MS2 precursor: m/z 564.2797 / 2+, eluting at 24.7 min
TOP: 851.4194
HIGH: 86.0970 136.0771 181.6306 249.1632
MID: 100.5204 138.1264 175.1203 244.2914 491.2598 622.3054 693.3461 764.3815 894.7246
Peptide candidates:
1. LYSAAMTGSAR - 0.99
Mods: none
Theoretical neutral mass: 1126.5441 Da
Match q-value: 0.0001
Precursor neutral mass: 1126.545 Da
Assignments: 851.4194 = y9 | 136.0771 = Y immonium | 249.1632 = a2 | 86.0970 = L/I immonium | 693.3461 = y7 | 491.2598 = y5 | 622.3054 = y6 | 764.3815 = y8 | 175.1203 = y1

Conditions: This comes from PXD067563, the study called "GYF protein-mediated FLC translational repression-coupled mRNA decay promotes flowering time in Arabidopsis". The sample was taken from Arabidopsis thaliana. GFP-Trap immunoprecipitation followed by mass spectrometry was used to identify proteins interacting with the GYF1 protein, which regulates FLC mRNA decay and translation and thereby flowering time in Arabidopsis. One-week-old gyf-1 seedlings complemented with pGYF1-GYF1-GFP were compared with wild-type seedlings lacking the GFP fusion, which served as a background control. Seedling protein extract pulled down with GFP-Trap agarose, on-bead trypsin digestion, C18 ZipTip desalting, LC-MS/MS on Orbitrap Eclipse. Recorded for this sample: material: seedlings; time: 1 week old; genotype: wild type; treatment: GFP-Trap pull-down; extract: GFP-Trap immunoprecipitate, on-bead digest. Digest: trypsin. For these measurements the instrument was Orbitrap Eclipse and fragmentation was done by HCD.